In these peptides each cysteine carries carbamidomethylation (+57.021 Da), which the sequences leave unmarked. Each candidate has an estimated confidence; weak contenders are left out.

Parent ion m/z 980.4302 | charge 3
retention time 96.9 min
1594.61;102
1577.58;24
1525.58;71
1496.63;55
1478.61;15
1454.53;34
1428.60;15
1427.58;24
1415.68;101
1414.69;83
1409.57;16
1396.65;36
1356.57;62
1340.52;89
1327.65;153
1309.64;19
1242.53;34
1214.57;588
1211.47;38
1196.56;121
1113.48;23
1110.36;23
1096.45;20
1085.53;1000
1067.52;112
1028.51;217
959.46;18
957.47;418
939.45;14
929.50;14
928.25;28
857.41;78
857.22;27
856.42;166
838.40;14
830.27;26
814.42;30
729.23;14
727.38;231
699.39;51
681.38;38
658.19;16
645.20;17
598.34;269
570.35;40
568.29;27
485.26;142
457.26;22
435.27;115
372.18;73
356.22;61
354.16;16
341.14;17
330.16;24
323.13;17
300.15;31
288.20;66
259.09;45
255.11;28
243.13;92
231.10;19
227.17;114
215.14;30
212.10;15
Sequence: ILEELTDS[+79.9663]DDENASLEGATEEYFLR, probability 98%
Modifications: phosphorylation on S8; Formula: C122H188N29O53P; Monoisotopic mass: 2938.2645 Da; Precursor error: +1.5 ppm; Backbone bonds with an ion: 19 of 24; Protein match: Adenosine deaminase domain-containing protein (SMACR_07113, A0A8S8ZWW9); Species: Sordaria macrospora; Residues whose order the peaks leave open: S8-D9, N12-A13, E21-Y22, L24-R25
Ions assigned:
internal LT 215.14
b2+ 227.17
internal TE 231.10
internal LE 243.13
internal EE 259.09
y2+ 288.20
internal LEG 300.15
internal LTD 330.16
internal LEE-H2O 354.16
b3+ 356.22
internal LEE 372.18
y3+ 435.27
a4+ 457.26
b4+ 485.26
a5+ 570.35
b5+ 598.34
b6-H2O+ 681.38
b6+ 699.39
y5+ 727.38
b7+ 814.42
y6-H2O+ 838.40
y6+ 856.42
y7-H2O+ 939.45
y7+ 957.47
y8+ 1028.51
y9-H2O+ 1067.52
y9+ 1085.53
b9+ 1096.45
y10-H2O+ 1196.56
b10+ 1211.47
y10+ 1214.57
b11-H3PO4+ 1242.53
y11-H2O+ 1309.64
y11+ 1327.65
b11+ 1340.52
b12-H3PO4+ 1356.57
y12+ 1414.69
b13+ 1525.58
b14-H2O+ 1594.61

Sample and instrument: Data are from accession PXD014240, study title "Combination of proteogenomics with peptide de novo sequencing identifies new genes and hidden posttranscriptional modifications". The sample is from Sordaria macrospora. Sample details: strain: R19027 (wild type); genotype: wild type; genome: PRJNA391581; material: mycelium; time: 7 days; medium: BMM liquid medium; method: trypsin digestion, pH 8. Digestion: trypsin.